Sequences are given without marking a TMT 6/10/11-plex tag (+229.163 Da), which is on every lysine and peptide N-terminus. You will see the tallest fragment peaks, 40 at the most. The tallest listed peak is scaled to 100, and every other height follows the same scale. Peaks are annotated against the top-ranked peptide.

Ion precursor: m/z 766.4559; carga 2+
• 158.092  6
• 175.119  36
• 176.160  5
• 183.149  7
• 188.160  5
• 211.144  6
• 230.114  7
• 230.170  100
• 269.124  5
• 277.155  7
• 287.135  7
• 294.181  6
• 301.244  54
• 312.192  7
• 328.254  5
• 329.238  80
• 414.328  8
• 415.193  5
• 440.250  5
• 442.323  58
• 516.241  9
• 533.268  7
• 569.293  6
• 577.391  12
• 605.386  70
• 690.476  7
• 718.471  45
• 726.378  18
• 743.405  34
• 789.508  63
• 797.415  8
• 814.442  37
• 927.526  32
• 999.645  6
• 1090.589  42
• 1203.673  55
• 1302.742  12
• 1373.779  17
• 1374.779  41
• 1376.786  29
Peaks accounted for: 175.119 (y1), 533.268 (y4), 743.405 (y6), 814.442 (y7), 927.526 (y8), 1090.589 (y9), 1203.673 (y10), 329.238 (b1), 442.323 (b2), 605.386 (b3), 718.471 (b4), 789.508 (b5), 999.645 (b7), 158.092 (y1-NH3), 287.135 (y2-NH3), 415.193 (y3-NH3), 516.241 (y4-NH3), 726.378 (y6-NH3), 797.415 (y7-NH3), 301.244 (a1), 414.328 (a2), 577.391 (a3), 690.476 (a4), 183.149 (int(PI-CO)), 211.144 (int(PI)), 230.114 (int(TQ)), 277.155 (int(LY)), 294.181 (int(PIT-H2O)), 312.192 (int(PIT)), 440.250 (int(PITQ)), 569.293 (int(PITQE)), 230.170 (tag ion)
Shortlist:
  VLYIAPITQER - confident
PTMs: only the fixed ones; Precursor mass error: -0.0 ppm; Intensity explained: 88%; Bond coverage: 7 of 10; From protein: Tripeptidyl-peptidase 2 (TppII, Q9V6K1); Protein positions: 1062-1072; Species: Drosophila melanogaster; Residues the ladder does not order: P6-I7, T8-E10

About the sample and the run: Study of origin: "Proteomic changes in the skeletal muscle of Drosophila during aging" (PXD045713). The sample comes from Drosophila melanogaster. Sample conditions: run type: fraction series; strain: w1118; material: thorax (skeletal muscle), male; mixed conditions: age 1 week and 8 weeks; fraction: 11. Digestion was done with trypsin. Spectra were acquired by HCD fragmentation; the instrument was Orbitrap Fusion.